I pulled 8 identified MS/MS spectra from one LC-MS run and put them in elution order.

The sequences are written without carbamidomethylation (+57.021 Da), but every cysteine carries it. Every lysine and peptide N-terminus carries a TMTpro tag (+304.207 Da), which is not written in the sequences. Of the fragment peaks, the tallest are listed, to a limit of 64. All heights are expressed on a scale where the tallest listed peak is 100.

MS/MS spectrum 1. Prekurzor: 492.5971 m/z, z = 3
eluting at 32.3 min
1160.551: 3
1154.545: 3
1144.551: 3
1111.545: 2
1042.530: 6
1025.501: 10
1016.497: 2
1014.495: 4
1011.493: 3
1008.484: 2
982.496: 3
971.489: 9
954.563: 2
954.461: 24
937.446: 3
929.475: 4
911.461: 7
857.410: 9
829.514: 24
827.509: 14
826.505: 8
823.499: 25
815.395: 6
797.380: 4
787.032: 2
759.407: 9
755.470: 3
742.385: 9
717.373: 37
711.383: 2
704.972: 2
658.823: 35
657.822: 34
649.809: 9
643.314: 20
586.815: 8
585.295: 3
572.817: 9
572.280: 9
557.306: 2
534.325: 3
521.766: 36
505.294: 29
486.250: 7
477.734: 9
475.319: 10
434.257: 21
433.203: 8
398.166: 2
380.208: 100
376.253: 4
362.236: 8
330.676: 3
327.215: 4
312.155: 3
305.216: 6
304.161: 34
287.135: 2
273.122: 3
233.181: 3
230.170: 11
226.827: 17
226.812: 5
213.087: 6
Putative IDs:
* EAPDVAREER (99%)
Modifications: only the fixed ones | Precursor mass error: -0.4 ppm | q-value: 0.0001 | From protein: Flp pilus assembly protein TadA (TadA, Q6MRH3) | Residues: 332-341 | Order not shown by the fragments: P3-D4, A6-R7, E9-R10
Annotated peaks:
ion	m/z
internal-PD	213.087
y2-NH3	287.135
y2	304.161
whole tag	305.216
internal-PDV	312.155
internal-VAR	327.215
y5^2	330.676
y6^2	380.208
y3	433.203
b1	434.257
y8-NH3^2	477.734
y8^2	486.250
b2	505.294
y9^2	521.766
y4-NH3	572.280
b8^2	586.815
y5-NH3	643.314
b4	717.373
y6-NH3	742.385
y6	759.407
y7-NH3	857.410
y8-NH3	954.461
y8	971.489
y9-NH3	1025.501
y9	1042.530

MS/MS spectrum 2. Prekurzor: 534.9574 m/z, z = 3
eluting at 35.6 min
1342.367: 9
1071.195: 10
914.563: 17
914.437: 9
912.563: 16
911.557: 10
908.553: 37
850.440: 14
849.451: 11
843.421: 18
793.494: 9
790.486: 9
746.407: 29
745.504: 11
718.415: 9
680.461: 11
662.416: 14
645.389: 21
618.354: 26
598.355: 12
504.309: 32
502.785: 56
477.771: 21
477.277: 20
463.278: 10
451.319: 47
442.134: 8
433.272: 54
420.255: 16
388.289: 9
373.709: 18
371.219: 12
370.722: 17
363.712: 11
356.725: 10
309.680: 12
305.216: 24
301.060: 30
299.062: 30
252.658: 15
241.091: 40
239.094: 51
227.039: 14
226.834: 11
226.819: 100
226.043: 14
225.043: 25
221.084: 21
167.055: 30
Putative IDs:
* QANQMQM[Oxidation]K (98%)
Modifications: oxidation on M7 | Precursor mass error: -0.7 ppm | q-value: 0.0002 | From protein: Nucleoid-associated protein Bd3732 (Bd3732, Q6MH31) | Residues: 14-21 | Order not shown by the fragments: none
Annotated peaks:
ion	m/z
whole tag	305.216
y3^2	363.712
b1	433.272
y1	451.319
b2	504.309
y2	598.355
b3	618.354
y3-CH4SO	662.416
a4	718.415
b4	746.407

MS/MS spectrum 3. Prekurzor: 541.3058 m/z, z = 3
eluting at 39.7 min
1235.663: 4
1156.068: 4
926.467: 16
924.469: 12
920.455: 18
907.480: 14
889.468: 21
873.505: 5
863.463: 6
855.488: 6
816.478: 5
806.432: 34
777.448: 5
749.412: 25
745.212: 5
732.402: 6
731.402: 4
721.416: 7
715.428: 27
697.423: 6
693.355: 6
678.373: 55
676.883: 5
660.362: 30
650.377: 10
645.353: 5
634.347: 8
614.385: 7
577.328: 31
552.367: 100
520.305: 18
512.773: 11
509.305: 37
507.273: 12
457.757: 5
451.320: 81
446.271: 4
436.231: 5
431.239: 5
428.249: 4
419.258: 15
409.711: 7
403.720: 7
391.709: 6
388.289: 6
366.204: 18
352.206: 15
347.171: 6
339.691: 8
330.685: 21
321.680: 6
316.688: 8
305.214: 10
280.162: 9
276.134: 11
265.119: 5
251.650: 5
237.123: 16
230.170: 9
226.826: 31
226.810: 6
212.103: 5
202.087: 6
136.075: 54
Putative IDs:
* NTGTAGTYTK (99%)
Modifications: only the fixed ones | Precursor mass error: -0.8 ppm | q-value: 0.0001 | From protein: Cell wall surface anchor family protein (Bd1712, Q6MMC4) | Residues: 550-559 | Order not shown by the fragments: none
Annotated peaks:
ion	m/z
imm Y	136.075
internal-TY-CO	237.123
internal-TY	265.119
whole tag	305.214
b1	419.258
y5-H2O^2	428.249
y1	451.320
b2	520.305
y2	552.367
b3	577.328
a4	650.377
b4-H2O	660.362
b4	678.373
y3-H2O	697.423
y3	715.428
a5	721.416
b5-H2O	731.402
b5	749.412
b6	806.432
y4	816.478
y5-H2O	855.488
y5	873.505
b7-H2O	889.468
b7	907.480

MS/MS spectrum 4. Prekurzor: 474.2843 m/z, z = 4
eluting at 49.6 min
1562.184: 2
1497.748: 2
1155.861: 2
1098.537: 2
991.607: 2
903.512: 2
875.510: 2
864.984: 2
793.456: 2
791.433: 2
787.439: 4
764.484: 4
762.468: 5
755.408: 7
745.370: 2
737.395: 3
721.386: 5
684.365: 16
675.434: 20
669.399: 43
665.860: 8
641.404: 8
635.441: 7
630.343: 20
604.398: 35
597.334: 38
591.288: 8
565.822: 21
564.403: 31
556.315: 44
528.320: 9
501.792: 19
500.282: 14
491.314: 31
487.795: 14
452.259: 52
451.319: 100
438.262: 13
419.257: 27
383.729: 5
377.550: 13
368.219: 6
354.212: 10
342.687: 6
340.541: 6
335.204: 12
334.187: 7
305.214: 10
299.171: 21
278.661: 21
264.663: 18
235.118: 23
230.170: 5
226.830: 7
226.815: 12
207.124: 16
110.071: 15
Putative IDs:
* NHLPHVQEALK (99%)
Modifications: only the fixed ones | Precursor mass error: -0.0 ppm | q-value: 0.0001 | From protein: S-adenosylmethionine-dependent methyltransferase domain-containing protein (Bd3615, Q6MHD5) | Residues: 62-72 | Order not shown by the fragments: none
Annotated peaks:
ion	m/z
imm H	110.071
internal-PH-CO	207.124
internal-PH	235.118
b2^2	278.661
whole tag	305.214
internal-PHV	334.187
b3^2	335.204
b7^3	377.550
b4^2	383.729
b1	419.257
y5-NH3^2	438.262
y1	451.319
b5^2	452.259
y6-NH3^2	487.795
b6^2	501.792
a2	528.320
b2	556.315
y2	564.403
b7^2	565.822
internal-PHVQE	591.288
b8^2	630.343
y3	635.441
a3	641.404
b9^2	665.860
b3	669.399
y4	764.484
y5-NH3	875.510
b5	903.512
y6	991.607

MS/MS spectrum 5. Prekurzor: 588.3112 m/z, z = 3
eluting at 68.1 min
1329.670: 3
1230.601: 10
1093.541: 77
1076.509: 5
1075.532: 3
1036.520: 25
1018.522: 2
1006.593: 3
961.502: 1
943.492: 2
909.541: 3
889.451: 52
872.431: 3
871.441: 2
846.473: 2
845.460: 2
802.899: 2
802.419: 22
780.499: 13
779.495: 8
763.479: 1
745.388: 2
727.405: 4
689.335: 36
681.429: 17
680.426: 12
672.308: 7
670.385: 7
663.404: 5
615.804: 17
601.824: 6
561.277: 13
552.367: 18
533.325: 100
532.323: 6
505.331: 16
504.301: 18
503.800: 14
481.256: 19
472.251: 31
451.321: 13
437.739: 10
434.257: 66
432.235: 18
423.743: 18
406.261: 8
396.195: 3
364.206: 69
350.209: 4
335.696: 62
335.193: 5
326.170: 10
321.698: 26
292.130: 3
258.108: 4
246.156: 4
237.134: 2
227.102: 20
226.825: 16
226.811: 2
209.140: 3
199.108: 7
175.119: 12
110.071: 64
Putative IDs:
* EVHGFSIQEWAR (99%)
Modifications: only the fixed ones | Precursor mass error: -0.3 ppm | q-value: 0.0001 | From protein: Uncharacterized protein (Bd3304, Q6MI66) | Residues: 141-152 | Order not shown by the fragments: none
Annotated peaks:
ion	m/z
imm H	110.071
y1	175.119
internal-VH-CO	209.140
internal-VH	237.134
y2	246.156
internal-QE	258.108
internal-GFS	292.130
b3^2	335.696
b4^2	364.206
a1	406.261
y3	432.235
b1	434.257
b5^2	437.739
b6-H2O^2	472.251
b6^2	481.256
a2	505.331
b2	533.325
y4	561.277
b8^2	601.824
y10^2	615.804
b3	670.385
y5-NH3	672.308
y5	689.335
b4	727.405
y6	802.419
y7-H2O	871.441
y7-NH3	872.431
y7	889.451
b6-H2O	943.492
b6	961.502
y8	1036.520
y9-H2O	1075.532
y9-NH3	1076.509
y9	1093.541
y10	1230.601
y11	1329.670

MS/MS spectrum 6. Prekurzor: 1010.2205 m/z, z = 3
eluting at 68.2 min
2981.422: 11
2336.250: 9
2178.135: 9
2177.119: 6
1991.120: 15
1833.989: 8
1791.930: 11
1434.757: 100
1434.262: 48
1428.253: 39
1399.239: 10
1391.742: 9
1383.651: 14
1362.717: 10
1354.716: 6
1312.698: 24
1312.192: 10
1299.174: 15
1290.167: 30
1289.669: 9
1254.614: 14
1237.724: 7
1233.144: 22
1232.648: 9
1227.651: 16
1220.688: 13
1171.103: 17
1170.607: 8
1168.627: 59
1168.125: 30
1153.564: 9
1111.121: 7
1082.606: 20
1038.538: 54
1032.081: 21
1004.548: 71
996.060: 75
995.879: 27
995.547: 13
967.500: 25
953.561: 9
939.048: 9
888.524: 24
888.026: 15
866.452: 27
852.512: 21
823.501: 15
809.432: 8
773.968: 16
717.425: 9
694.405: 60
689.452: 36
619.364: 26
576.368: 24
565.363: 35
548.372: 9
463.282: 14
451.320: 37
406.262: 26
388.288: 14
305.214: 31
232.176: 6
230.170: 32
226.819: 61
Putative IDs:
* TGLLYTQRPVIVETDATGDENK (99%)
Modifications: only the fixed ones | Precursor mass error: +0.8 ppm | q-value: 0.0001 | From protein: Outer membrane protein beta-barrel domain-containing protein (Bd0293, Q6MR08) | Residues: 77-98 | Order not shown by the fragments: Q7-R8, P9-V10
Annotated peaks:
ion	m/z
whole tag	305.214
b1	406.262
y1	451.320
b2	463.282
a3	548.372
y2	565.363
b3	576.368
b8^2	619.364
b4	689.452
y3	694.405
b10^2	717.425
b11^2	773.968
y4	809.432
b12^2	823.501
b5	852.512
y5	866.452
b13^2	888.026
b13^2 isotope	888.524
b6	953.561
y6	967.500
b15^2	996.060
precursor-NH3^3	1004.548
y7	1038.538
y8	1153.564
b19^2	1168.125
b19^2 isotope	1168.627
y18^2	1170.607
y18^2 isotope	1171.103
b8-NH3	1220.688
b20^2	1232.648
b20^2 isotope	1233.144
b8	1237.724
y9	1254.614
b21^2	1289.669
y21^2	1312.192
y21^2 isotope	1312.698
y10	1383.651
y14	1791.930
b15	1991.120
y17	2177.119
y17 isotope	2178.135

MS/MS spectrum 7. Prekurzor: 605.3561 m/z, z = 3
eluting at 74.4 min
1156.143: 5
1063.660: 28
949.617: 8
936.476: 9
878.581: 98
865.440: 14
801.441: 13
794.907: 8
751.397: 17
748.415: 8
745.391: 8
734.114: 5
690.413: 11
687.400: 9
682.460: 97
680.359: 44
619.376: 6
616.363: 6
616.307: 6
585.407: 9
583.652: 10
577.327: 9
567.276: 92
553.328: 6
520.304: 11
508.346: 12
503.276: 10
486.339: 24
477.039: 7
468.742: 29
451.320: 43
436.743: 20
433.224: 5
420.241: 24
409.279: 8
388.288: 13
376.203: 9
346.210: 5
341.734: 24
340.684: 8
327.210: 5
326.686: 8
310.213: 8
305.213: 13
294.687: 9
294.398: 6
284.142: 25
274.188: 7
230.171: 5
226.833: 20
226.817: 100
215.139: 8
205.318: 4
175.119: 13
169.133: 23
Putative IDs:
* DM[Oxidation]IANAPVPVIVVR (99%)
Modifications: oxidation on M2 | Precursor mass error: +0.5 ppm | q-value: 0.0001 | From protein: Universal stress protein (Bd3193, Q6MIG5) | Residues: 294-307 | Order not shown by the fragments: P7-V8, I11-V12
Annotated peaks:
ion	m/z
y1	175.119
y2	274.188
whole tag	305.213
internal-PVI	310.213
y6^2	341.734
internal-VPVI	409.279
b1	420.241
y4	486.339
b2-CH4SO	503.276
internal-PVIVV	508.346
b2	567.276
y5	585.407
b3-CH4SO	616.363
b3	680.359
y6	682.460
b4-CH4SO	687.400
b4	751.397
b5-CH4SO	801.441
b5	865.440
y8	878.581
b6	936.476
y9	949.617
y10	1063.660

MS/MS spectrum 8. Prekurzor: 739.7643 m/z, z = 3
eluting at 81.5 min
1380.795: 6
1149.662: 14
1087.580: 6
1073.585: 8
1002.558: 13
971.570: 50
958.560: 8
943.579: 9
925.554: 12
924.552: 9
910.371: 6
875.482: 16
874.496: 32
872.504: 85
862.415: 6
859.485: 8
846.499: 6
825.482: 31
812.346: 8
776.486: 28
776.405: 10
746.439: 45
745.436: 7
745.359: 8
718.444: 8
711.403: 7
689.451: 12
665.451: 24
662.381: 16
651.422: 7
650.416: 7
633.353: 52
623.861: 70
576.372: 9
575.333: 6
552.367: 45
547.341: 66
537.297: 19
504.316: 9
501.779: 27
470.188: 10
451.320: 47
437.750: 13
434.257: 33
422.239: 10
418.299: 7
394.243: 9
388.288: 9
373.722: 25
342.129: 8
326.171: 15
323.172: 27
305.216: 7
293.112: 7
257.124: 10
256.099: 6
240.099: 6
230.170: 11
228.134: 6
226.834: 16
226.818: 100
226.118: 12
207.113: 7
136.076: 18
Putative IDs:
* EIPLDVPPQVCITK (99%)
Modifications: only the fixed ones | Precursor mass error: -1.1 ppm | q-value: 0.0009 | From protein: Putative membrane protein with protease subunit (Bd2675, Q6MJU3) | Residues: 68-81 | Order not shown by the fragments: P3-D5, P8-Q9
Annotated peaks:
ion	m/z
whole tag	305.216
internal-PPQ	323.172
internal-PLD	326.171
internal-VPPQ	422.239
b1	434.257
y1	451.320
b2	547.341
y2	552.367
y7^2	575.333
y8^2	623.861
y3	665.451
y4	825.482
b5	872.504
y5	924.552
a6	943.579
b6	971.570
y7	1149.662

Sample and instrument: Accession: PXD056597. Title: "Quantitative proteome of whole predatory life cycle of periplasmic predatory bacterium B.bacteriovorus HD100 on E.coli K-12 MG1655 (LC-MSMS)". Species: Bdellovibrio bacteriovorus HD100. Conditions of this sample: strain: HD100 and K-12 MG1655; material: cell pellet; genotype: wild type; medium: Ca/HEPES buffer. Enzyme used for proteolysis: trypsin. Source instrument: Orbitrap Fusion Lumos.